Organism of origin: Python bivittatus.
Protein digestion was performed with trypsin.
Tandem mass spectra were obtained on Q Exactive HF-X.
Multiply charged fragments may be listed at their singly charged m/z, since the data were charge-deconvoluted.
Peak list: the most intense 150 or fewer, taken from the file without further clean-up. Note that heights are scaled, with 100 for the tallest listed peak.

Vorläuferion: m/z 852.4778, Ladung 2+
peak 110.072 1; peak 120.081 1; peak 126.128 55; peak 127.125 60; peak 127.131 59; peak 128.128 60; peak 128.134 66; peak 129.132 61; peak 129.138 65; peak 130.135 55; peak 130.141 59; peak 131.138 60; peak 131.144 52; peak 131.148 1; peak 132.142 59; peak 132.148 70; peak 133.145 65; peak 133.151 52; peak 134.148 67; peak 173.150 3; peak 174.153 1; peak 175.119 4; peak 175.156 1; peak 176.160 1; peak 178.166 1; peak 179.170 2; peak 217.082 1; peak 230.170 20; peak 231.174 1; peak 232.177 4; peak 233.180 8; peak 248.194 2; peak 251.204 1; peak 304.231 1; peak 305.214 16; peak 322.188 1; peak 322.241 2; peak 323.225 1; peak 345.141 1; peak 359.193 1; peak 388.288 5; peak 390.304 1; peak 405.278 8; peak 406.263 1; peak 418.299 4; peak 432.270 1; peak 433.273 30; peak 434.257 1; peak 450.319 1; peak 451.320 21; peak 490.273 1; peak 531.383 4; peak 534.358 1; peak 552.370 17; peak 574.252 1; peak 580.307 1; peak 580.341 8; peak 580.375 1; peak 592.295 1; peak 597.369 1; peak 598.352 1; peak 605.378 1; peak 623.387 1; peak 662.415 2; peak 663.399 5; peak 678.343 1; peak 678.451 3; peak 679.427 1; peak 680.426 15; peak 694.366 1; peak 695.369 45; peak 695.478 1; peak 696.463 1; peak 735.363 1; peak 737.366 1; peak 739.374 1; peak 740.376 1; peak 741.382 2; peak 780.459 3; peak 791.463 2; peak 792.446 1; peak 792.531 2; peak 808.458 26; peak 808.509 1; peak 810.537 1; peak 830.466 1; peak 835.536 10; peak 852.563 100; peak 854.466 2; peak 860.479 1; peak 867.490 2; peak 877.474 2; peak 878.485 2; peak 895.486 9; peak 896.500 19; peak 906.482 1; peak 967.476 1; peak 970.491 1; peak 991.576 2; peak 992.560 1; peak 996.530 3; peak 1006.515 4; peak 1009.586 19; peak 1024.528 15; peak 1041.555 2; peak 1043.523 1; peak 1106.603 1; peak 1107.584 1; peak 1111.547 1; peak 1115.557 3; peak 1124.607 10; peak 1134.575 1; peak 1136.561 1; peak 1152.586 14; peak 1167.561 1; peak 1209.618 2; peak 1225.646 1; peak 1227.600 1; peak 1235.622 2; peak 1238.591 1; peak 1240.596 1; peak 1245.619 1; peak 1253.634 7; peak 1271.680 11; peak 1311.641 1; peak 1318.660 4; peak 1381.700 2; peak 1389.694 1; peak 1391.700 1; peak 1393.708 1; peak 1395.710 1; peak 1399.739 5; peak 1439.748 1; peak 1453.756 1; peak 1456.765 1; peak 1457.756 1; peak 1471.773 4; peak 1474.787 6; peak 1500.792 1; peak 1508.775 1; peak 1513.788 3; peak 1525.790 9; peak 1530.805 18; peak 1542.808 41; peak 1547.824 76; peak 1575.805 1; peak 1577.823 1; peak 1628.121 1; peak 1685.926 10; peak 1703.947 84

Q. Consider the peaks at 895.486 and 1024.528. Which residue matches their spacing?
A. A gap of 129.042 fits glutamate (E), residue mass 129.043.

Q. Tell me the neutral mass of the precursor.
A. That works out to 1702.941 Da: (m/z − 1.00728) × 2.

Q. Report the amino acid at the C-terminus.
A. Lysine, K.

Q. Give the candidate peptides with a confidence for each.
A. (tmtpro)-QFDLSEQTK(tmtpro) (confident)

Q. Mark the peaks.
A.
ion	m/z
F immonium	120.081
reporter ion	126.128
reporter ion	127.125
reporter ion	127.131
reporter ion	128.128
reporter ion	128.134
reporter ion	129.132
reporter ion	129.138
reporter ion	130.135
reporter ion	130.141
reporter ion	131.138
reporter ion	131.144
reporter ion	131.148
reporter ion	132.142
reporter ion	132.148
reporter ion	133.145
reporter ion	133.151
reporter ion	134.148
int SE	217.082
cleaved tag	305.214
int SEQ	345.141
a1+	405.278
b1+	433.273
y1+	451.320
y2-H2O+	534.358
y2+	552.370
b2+	580.341
y3-H2O+	662.415
y3-NH3+	663.399
b3-NH3+	678.343
y3+	680.426
b3+	695.369
a4+	780.459
y4-H2O+	791.463
y4-NH3+	792.446
b4+	808.458
a5+	867.490
b5-H2O+	877.474
b5+	895.486
y5+	896.500
y6-H2O+	991.576
y6-NH3+	992.560
a6+	996.530
b6-H2O+	1006.515
y6+	1009.586
b6+	1024.528
y7-H2O+	1106.603
y7-NH3+	1107.584
y7+	1124.607
b7-H2O+	1134.575
b7+	1152.586
a8+	1225.646
b8-H2O+	1235.622
b8+	1253.634
y8+	1271.680
precursor+	1703.947

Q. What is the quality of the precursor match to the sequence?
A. From the calculated m/z, 852.4766, an error of +1.4 ppm follows.

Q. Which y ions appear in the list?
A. y1, y2, y3, y5, y6, y7 and y8.

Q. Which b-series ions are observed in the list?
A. b1, b2, b3, b4, b5, b6, b7 and b8.